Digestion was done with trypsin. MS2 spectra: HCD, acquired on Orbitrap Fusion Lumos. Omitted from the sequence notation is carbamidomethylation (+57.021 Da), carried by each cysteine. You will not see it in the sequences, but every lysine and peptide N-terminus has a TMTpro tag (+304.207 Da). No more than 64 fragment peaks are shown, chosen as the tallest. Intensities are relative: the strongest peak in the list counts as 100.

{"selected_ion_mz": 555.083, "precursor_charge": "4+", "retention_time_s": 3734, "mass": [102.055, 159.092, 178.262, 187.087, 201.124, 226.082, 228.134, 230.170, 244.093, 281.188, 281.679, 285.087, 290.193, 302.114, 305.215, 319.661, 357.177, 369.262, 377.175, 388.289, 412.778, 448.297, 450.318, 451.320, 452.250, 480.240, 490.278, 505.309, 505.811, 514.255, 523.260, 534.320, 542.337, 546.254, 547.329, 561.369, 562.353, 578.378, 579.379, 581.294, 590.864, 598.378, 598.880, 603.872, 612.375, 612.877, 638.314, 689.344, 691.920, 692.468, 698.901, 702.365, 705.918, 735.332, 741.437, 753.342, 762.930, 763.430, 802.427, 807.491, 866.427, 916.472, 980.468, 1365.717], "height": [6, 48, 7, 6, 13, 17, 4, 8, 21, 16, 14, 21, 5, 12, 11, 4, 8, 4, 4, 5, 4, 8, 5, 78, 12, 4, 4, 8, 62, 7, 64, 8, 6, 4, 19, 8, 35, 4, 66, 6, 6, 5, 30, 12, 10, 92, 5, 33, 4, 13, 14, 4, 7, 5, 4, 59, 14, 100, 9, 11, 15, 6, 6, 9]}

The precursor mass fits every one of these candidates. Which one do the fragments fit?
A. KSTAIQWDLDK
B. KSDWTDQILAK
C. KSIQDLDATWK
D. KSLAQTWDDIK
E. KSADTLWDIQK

Answer: E
Matching b and y ions: 3 for A, 3 for B, 4 for C, 3 for D and 12 for E.

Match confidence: 0.99
Fragment ions: y1 451.32, y2 579.38, y2++ 290.19, y3 692.47, y4 807.49, b1++ 369.26, b2++ 412.78, b3++ 448.30, b4++ 505.81, b6++ 612.88, b7++ 705.92, b8++ 763.43, y2-H2O 561.37, y2-NH3 562.35, y2-NH3++ 281.68, b5-H2O++ 547.33, b6-H2O++ 603.87, int WD 302.11, int DIQ 357.18, Imm-W 159.09, tag ion 305.22